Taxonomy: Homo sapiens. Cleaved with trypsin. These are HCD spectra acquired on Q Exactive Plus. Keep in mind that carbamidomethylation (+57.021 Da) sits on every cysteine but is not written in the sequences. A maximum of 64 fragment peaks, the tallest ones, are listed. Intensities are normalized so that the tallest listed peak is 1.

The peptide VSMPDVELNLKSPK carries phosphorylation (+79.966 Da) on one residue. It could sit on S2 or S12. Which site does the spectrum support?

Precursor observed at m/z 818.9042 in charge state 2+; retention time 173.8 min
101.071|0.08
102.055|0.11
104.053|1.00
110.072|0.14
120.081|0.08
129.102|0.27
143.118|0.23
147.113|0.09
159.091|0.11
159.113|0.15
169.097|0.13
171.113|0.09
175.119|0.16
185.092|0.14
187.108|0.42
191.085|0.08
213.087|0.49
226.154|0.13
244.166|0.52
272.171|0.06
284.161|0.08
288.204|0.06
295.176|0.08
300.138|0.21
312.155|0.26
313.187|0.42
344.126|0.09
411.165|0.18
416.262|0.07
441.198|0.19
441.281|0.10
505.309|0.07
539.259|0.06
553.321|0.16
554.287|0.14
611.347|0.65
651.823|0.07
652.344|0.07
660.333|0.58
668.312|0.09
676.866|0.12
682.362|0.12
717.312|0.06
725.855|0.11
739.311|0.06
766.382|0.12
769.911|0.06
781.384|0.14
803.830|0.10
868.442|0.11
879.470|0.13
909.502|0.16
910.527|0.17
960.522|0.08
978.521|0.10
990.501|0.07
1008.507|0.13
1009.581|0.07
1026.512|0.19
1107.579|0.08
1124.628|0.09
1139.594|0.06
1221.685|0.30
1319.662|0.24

The site of modification is S12; the peptide is VSMPDVELNLKS[+79.9663]PK. With the modification on S12 there is a fit to b2 at 187.108, y11(2+) at 660.333 and y11 at 1319.662; with it on S2 there is not.

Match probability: 99%
Interpreted peaks:
m/z 104.05: imm. M
m/z 611.35: y11-98(2+)
m/z 660.33: y11(2+)
m/z 244.17: y2
m/z 213.09: int(PD)
m/z 313.19: y3-98
m/z 187.11: b2
m/z 1221.69: y11-98
m/z 129.10: y1-18
m/z 312.16: int(PDV)
m/z 1319.66: y11
m/z 300.14: b3-18
m/z 441.20: int(PDVE)
m/z 411.17: y3
m/z 910.53: y8-98
m/z 159.11: a2
m/z 185.09: int(PD-28)
m/z 169.10: b2-18
m/z 1008.51: y8
m/z 879.47: y7
m/z 226.15: y2-18
m/z 766.38: y6
m/z 676.87: y12-98(2+)
m/z 102.06: imm. E
m/z 725.86: y12(2+)
m/z 441.28: y4-98
m/z 344.13: int(MPD)
m/z 147.11: y1
m/z 1124.63: y10-98
m/z 1107.58: y9
m/z 505.31: y9-98(2+)
m/z 990.50: y8-18
m/z 652.34: y5
m/z 651.82: y11-17(2+)
m/z 539.26: y4
m/z 769.91: prec-98(2+)